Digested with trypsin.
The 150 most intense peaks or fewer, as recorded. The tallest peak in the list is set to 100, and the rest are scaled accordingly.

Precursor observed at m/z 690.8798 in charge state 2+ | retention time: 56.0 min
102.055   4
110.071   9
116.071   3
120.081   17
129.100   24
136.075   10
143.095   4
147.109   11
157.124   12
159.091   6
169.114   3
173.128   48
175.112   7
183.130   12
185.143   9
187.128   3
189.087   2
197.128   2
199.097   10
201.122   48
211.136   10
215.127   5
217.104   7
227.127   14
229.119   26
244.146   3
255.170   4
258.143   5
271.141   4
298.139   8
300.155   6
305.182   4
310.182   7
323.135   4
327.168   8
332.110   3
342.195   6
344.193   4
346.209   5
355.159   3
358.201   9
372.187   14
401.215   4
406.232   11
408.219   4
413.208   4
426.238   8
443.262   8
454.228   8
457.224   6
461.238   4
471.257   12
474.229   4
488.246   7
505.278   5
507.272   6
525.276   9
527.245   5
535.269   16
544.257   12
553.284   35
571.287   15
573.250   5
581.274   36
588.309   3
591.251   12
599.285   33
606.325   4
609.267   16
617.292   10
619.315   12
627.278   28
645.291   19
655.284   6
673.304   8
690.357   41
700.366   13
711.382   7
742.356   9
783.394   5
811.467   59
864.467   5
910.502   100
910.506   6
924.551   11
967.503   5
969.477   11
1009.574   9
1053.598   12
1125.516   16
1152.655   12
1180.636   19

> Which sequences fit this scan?
- SLGNVPLFFTSAK [99%]

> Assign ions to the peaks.
imm F 120.08, a2 173.13, b2 201.12, b3 258.14, internal GNV 271.14, y3 305.18, a4 344.19, b4-NH3 355.16, b4 372.19, y4 406.23, a5 443.26, b5-NH3 454.23, b5 471.26, internal PLFF 505.28, internal PLFFT 606.33, y6 700.37, y8 910.50, y9 1009.57, y11 1180.64

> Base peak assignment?
m/z 910.502 is identified as y8, representing the last 8 residues (PLFFTSAK), charge 1+.

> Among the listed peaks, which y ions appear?
y3, y4, y6, y8, y9 and y11.

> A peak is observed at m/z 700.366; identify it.
The peak at m/z 700.366 is assigned to y6, which represents the last 6 residues (FFTSAK), charge 1+.